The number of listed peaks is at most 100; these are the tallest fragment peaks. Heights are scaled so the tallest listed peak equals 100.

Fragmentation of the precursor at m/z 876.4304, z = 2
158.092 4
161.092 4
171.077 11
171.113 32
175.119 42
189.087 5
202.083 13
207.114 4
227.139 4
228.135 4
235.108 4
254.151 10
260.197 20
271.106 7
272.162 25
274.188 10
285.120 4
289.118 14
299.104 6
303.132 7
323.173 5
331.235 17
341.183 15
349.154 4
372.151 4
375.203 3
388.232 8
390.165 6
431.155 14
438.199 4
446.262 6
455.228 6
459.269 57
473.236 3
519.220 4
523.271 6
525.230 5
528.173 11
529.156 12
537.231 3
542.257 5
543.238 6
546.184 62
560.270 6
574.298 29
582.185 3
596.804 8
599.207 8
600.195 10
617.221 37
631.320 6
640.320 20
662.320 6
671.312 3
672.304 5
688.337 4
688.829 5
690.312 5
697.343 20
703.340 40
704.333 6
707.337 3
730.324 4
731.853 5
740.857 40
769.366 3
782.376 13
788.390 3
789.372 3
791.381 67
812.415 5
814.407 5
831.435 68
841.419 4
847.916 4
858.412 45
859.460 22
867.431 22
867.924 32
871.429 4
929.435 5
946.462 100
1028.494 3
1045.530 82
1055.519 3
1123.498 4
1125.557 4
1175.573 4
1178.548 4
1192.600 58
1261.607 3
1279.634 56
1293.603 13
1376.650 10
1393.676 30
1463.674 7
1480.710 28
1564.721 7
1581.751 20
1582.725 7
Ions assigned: 946.46 is y(8), 1045.53 is y(9), 831.44 is y(7), 791.38 is y(14)^2+, 1192.60 is y(10), 459.27 is y(4), 1279.63 is y(11), 175.12 is y(1), 703.34 is y(6), 740.86 is y(13)^2+, 867.92 is p-17^2+, 171.11 is b(2), 1393.68 is y(12), 574.30 is y(5), 1480.71 is y(13), 272.16 is b(3), 867.43 is p-18^2+, 640.32 is y(11)^2+, 697.34 is y(12)^2+, 1581.75 is y(14), 341.18 is b(4)-18, 289.12 is int SNS, 782.38 is y(14)-18^2+, 202.08 is int SN, 1293.60 is b(12), 171.08 is int TS-18, 274.19 is y(2), 1376.65 is y(12)-17, 254.15 is b(3)-18, 388.23 is y(3), 596.80 is y(10)^2+, 303.13 is int TSN, 1463.67 is y(13)-17, 1564.72 is y(14)-17, 271.11 is int SNS-18, 560.27 is b(6), 390.17 is int TSNS, 543.24 is b(6)-17, 631.32 is y(11)-18^2+, 455.23 is b(5)-18, 523.27 is y(9)^2+, 189.09 is int TS, 688.83 is y(12)-17^2+, 731.85 is y(13)-18^2+, 929.44 is y(8)-17, 542.26 is b(6)-18, 814.41 is y(7)-17, 690.31 is b(7)-17, 847.92 is y(15)^2+, 207.11 is int SF-28, 161.09 is int TS-28, 285.12 is int TSN-18, 688.34 is y(12)-18^2+, 158.09 is y(1)-17, 1175.57 is y(10)-17, 235.11 is int SF, 349.15 is int NSF, 789.37 is b(15)^2+, 473.24 is b(5), 707.34 is b(7), 788.39 is b(8)-18
Top candidate: GITSNSFVDKEDANVR
Reliability: very strong, 99%
PTMs: none
Neutral mass: 1750.846 Da

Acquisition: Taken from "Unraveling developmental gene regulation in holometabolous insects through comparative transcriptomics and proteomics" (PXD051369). Organism: Bombyx mori. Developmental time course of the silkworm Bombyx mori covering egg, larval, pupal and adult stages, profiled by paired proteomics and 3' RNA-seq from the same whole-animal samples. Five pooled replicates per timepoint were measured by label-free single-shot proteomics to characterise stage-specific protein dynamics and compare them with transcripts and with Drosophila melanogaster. Conditions of this sample: material: whole animal; time: pupa, day 3 post-pupation; stage: pupa. Proteolysis was carried out with trypsin. These are HCD spectra acquired on Orbitrap Exploris 480.